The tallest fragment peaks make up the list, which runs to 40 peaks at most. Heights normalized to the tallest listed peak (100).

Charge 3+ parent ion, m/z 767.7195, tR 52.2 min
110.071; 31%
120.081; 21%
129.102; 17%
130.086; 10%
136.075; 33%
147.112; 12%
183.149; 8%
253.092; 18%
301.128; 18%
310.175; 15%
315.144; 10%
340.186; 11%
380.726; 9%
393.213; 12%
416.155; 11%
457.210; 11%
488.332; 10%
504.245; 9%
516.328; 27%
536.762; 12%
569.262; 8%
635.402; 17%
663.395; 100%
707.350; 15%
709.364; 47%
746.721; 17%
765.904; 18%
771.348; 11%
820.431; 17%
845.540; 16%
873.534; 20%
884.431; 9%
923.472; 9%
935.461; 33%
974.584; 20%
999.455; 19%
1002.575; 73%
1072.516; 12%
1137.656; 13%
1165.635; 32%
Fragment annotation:
y1 +K: 147.11
y2 +Y: 310.18
y3 +M[Oxidation]: 457.21
y5 +WQ: 771.35
y6 +I: 884.43
y7 +D: 999.46
b4: 516.33
b5 +F: 663.40
b6++ +P: 380.73
b7 +I: 873.53
b8 +E: 1002.58
b9 +Y: 1165.64
b11++ +HD: 709.36
b12++ +I: 765.90
y1-H2O: 129.10
y1-NH3: 130.09
y3-CH4SO: 393.21
y5-CH4SO: 707.35
y6-CH4SO: 820.43
y7-CH4SO: 935.46
y8-CH4SO: 1072.52
a4: 488.33
a5: 635.40
a7: 845.54
a8: 974.58
int. HD: 253.09
int. YH: 301.13
int. WQ: 315.14
int. PIE: 340.19
int. YHD: 416.16
immonium H: 110.07
immonium F: 120.08
immonium Y: 136.08
Peptide matches:
1. RFVIFPIEYHDIWQM[Oxidation]YK, 99%
Mods: oxidation on M15 | Elemental formula: C112H157N25O26S | Theoretical neutral mass: 2300.1452 Da | Precursor mass error: -3.7 ppm | Cleavages seen: 12 of 16 | Measured neutral mass: 2300.137 Da

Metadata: Species: Homo sapiens. Cleavage enzyme: trypsin. The data were collected using HCD fragmentation.